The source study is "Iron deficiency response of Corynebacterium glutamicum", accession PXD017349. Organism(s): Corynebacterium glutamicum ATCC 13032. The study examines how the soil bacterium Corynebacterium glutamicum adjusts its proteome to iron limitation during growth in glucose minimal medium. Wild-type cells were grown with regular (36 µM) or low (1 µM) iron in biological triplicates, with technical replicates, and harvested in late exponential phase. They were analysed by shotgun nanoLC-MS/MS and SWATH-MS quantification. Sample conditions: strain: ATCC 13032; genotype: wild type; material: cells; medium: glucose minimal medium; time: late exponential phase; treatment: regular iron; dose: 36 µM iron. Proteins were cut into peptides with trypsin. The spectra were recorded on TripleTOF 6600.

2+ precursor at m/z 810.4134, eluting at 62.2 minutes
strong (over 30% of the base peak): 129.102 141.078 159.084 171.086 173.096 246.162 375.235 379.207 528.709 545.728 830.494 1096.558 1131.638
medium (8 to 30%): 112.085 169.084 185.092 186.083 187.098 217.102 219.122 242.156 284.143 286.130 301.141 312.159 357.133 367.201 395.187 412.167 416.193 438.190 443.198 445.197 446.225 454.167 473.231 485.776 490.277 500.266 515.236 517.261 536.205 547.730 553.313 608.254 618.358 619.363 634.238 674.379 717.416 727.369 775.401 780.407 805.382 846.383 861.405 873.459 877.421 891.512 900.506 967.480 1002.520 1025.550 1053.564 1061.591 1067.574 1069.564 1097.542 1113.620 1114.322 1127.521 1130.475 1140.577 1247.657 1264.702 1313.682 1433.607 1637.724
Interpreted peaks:
y3+: 375.24
y5+: 618.36
y10+: 1131.64
y4-NH3+: 473.23
y10-H2O+: 1113.62
immonium R-NH3: 112.09
Plausible peptides:
  SATDNATELVKDLSR - 90%
Elemental formula: C66H114N20O27
Monoisotopic mass: 1618.8162 Da
Mass error: -2.5 ppm
Matched intensity: 11%
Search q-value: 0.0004
Protein: ATP synthase gamma chain (atpG, Q79VG6)
Residues: 280-294
Order not shown by the fragments: S1-N5, A6-V10, K11-D12, L13-R15